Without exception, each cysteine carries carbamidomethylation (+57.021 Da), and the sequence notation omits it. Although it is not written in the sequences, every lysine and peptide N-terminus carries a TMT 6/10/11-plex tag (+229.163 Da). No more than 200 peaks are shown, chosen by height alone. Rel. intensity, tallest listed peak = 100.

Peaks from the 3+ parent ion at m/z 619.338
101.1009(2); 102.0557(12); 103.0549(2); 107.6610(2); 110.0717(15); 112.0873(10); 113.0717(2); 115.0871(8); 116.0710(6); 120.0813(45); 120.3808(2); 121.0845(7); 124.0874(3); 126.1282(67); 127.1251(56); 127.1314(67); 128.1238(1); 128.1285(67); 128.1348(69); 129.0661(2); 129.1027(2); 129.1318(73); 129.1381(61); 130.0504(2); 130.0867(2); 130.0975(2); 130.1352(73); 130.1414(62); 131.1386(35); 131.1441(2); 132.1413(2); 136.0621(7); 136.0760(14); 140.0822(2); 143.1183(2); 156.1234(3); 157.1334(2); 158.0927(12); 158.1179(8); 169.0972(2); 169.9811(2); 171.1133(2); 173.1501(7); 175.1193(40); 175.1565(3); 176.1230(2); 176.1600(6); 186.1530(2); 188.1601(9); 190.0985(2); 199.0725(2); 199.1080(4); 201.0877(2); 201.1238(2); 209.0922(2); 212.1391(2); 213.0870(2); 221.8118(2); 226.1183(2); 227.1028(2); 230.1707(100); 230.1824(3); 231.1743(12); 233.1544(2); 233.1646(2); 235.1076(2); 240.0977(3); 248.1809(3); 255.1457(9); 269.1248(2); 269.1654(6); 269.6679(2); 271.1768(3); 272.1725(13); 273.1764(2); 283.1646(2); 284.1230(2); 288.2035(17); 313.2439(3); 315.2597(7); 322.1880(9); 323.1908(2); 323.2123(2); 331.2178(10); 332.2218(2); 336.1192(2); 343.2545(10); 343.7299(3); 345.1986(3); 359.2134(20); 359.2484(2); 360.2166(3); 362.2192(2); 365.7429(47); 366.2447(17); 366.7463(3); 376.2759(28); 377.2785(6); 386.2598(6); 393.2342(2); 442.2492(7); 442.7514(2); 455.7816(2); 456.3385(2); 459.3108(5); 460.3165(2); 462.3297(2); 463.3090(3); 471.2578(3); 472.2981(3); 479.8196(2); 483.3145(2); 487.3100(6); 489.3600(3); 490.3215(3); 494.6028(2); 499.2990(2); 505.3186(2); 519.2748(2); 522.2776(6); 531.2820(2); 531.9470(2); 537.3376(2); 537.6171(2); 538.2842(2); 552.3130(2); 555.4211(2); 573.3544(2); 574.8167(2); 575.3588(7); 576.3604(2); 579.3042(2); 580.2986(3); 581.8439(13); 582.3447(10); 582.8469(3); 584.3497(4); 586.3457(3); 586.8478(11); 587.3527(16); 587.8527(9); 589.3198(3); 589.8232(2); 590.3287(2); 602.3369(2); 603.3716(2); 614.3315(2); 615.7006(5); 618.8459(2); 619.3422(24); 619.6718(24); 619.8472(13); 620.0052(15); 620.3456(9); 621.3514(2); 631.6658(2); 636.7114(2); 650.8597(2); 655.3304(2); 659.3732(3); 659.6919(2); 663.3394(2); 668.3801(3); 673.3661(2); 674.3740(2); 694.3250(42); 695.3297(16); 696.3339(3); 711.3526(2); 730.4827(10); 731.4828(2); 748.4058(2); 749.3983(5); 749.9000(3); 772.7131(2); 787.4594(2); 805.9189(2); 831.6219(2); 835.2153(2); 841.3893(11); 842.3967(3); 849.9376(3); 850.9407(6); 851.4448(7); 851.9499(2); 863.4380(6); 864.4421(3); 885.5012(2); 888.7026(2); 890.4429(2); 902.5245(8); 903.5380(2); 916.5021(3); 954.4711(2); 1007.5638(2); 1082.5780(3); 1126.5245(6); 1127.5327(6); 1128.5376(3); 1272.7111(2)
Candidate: EYGDFLGN[+0.9840]TKPR (prob. 0.99)
Modified residues: deamidation on N8; Molecular formula: C78[13C]8H132N18[15N]2O25; Backbone bonds with an ion: 9 of 11; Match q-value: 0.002; Order not shown by the fragments: G7-N8, T9-K10
Marked peaks:
y1 +R	175.1193
y2 +P	272.1725
y4 +TK	730.4827
y4 2+	365.7429
y6 +GN[+0.9840]	902.5245
y8 2+ +FL	581.8439
y11 2+ +YGD	749.3983
b1 +E	359.2134
b2 +Y	522.2776
b3 +G	579.3042
b4 +D	694.3250
b5 +F	841.3893
b6 +L	954.4711
b8 +GN[+0.9840]	1126.5245
y1-NH3	158.0927
y2-NH3	255.1457
y6-NH3	885.5012
y7-H2O 2+	499.2990
a1	331.2178
precursor 3+	619.3422
internal YGD	336.1192
E immonium	102.0557
R-NH3 immonium	112.0873
F immonium	120.0813
Y immonium	136.0760
intact tag	230.1707
reporter ion	126.1282
reporter ion	127.1251
reporter ion	127.1314
reporter ion	128.1238
reporter ion	128.1285
reporter ion	128.1348
reporter ion	129.1318
reporter ion	129.1381
reporter ion	130.1352
reporter ion	130.1414
reporter ion	131.1386
reporter ion	131.1441
F immonium 13C	121.0845
reporter ion 13C	132.1413
y1 13C	176.1230
intact tag 13C	231.1743
y2 13C	273.1764
a1 13C	332.2218
b1 13C	360.2166
y4 2+ 13C	366.2447
y4 2+ 13C2	366.7463
y8 2+ 13C	582.3447
y8 2+ 13C2	582.8469
precursor 3+ 13C	619.6718
precursor 3+ 13C2	620.0052
b4 13C	695.3297
b4 13C2	696.3339
y4 13C	731.4828
y11 2+ 13C	749.9000
b5 13C	842.3967
b8 13C	1127.5327
b8 13C2	1128.5376

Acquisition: The sample was obtained from Mus musculus. Conditions of this sample: strain: C57BL/6 background; material: tibialis anterior muscle; health: mixed: healthy and Duchenne muscular dystrophy models; time: 16 weeks of age; multiplexed genotypes: wild type, mdx, mdx52 (3 mice each); fraction: IEF fraction 47. Cleaved with trypsin. Fragmentation by HCD; spectra measured on Q Exactive.